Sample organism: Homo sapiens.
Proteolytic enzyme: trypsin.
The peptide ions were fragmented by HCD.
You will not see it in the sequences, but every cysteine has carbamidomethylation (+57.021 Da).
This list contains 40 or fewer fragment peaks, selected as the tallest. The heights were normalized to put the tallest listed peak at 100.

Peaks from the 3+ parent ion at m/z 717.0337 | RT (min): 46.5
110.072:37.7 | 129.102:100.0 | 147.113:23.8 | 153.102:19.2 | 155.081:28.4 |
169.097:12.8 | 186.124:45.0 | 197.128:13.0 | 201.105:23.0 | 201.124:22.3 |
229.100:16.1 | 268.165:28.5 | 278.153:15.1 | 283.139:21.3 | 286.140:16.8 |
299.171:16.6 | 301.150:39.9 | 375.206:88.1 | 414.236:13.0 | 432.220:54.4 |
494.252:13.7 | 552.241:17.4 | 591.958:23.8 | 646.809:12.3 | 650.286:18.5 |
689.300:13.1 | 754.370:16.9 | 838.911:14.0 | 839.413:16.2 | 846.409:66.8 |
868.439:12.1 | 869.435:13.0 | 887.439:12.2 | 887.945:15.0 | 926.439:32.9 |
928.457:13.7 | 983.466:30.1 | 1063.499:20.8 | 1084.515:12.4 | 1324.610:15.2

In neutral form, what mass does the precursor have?
It is 2148.079 Da, since (m/z − 1.00728) × 3 gives that value.

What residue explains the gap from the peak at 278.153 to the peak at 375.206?
Gap of 97.053 observed, consistent with residue mass 97.053 for proline (P).

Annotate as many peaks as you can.
y1-H2O at 129.102, y3 at 375.206, b2 at 186.124, b3 at 301.150, imm(H) at 110.072, y8 at 926.439, y1 at 147.113, internal-PM-CO at 201.105, b3-H2O at 283.139, y9 at 1063.499, b14-NH3++ at 754.370, internal-DIG at 286.140, internal-GLQ at 299.171, internal-PM at 229.100, y11 at 1324.610, y2 at 278.153, b16++ at 887.945, y4-H2O at 494.252, b4 at 414.236, b2-NH3 at 169.097, y15++ at 868.439

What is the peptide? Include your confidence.
GKDIGLQINFHGDELHPMK
Conf.: almost certain, 99%

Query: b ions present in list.
b2, b3, b4 and b16.